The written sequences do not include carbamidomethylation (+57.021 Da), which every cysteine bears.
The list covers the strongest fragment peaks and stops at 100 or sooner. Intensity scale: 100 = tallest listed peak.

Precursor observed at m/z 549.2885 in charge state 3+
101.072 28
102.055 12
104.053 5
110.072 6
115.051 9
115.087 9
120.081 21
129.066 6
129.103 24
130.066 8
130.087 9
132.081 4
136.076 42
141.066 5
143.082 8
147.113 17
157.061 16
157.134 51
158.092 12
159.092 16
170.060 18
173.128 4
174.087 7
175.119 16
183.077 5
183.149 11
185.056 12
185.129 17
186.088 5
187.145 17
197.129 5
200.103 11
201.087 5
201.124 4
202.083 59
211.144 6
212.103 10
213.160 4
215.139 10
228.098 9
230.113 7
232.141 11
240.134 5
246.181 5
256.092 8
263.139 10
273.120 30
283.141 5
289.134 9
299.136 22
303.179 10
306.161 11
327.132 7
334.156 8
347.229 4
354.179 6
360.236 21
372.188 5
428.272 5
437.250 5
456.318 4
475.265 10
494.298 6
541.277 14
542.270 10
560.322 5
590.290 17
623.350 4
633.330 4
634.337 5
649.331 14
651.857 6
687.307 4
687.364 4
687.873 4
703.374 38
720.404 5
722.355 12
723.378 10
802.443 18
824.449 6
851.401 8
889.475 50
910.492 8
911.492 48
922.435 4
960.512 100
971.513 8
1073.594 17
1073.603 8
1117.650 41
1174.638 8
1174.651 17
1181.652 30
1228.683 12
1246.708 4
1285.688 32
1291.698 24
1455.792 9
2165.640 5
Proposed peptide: SNAAQTIASVLDDKGR
Confidence: confident
Modifications: none | Formula: C67H116N22O26 | Cleavages seen: 14 of 15 | Measured neutral mass: 1644.844 Da
Marked peaks: Q immonium at 101.072 | y1-NH3 at 158.092 | a2 at 174.087 | y1 at 175.119 | b2-NH3 at 185.056 | b2 at 202.083 | y2 at 232.141 | b3-NH3 at 256.092 | b3 at 273.120 | b4-NH3 at 327.132 | y3 at 360.236 | internal AAQT at 372.188 | y4 at 475.265 | y5 at 590.290 | y12++ at 651.857 | y6 at 703.374 | y7 at 802.443 | y8 at 889.475 | y9 at 960.512 | y10 at 1073.594 | y11 at 1174.638

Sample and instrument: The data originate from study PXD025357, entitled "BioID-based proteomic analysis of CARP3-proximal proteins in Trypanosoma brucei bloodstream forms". This one is from Trypanosoma brucei. Conditions of this sample: material: cells; time: bloodstream form. Protease: trypsin. Data acquired on Q Exactive. Charge deconvolution was applied to those fragments whose charge was readable.